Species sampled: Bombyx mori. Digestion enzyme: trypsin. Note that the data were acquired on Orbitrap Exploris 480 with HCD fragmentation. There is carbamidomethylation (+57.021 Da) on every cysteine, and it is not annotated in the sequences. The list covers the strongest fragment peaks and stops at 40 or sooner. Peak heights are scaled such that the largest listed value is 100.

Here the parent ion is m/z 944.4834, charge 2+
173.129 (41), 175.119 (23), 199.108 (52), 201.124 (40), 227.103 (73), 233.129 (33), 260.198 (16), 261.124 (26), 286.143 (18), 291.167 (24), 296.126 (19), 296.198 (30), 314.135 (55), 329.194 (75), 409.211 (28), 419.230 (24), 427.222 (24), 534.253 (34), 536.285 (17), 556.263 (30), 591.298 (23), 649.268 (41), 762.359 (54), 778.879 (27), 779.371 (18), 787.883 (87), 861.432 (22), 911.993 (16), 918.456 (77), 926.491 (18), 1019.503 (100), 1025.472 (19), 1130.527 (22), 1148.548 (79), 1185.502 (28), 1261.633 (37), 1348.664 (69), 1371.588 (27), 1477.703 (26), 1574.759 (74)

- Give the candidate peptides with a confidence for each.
  LSLPESLETGVIDDQSGK
Match probability: 99%

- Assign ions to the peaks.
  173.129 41 a2+
175.119 23 n/a
199.108 52 int(PE-CO)
201.124 40 b2+
227.103 73 int(PE)
233.129 33 n/a
260.198 16 n/a
261.124 26 n/a
286.143 18 n/a
291.167 24 y3+
296.126 19 int(PES-H2O)
296.198 30 b3-H2O+
314.135 55 int(PES)
329.194 75 n/a
409.211 28 n/a
419.230 24 y4+
427.222 24 int(SLPE)
534.253 34 y5+
536.285 17 n/a
556.263 30 int(PESLE)
591.298 23 n/a
649.268 41 n/a
762.359 54 y7+
778.879 27 y15-H2O++
779.371 18 y15-NH3++
787.883 87 y15++
861.432 22 y8+
911.993 16 n/a
918.456 77 y9+
926.491 18 n/a
1019.503 100 y10+
1025.472 19 n/a
1130.527 22 y11-H2O+
1148.548 79 y11+
1185.502 28 n/a
1261.633 37 y12+
1348.664 69 y13+
1371.588 27 n/a
1477.703 26 y14+
1574.759 74 y15+

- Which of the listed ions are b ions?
  b2.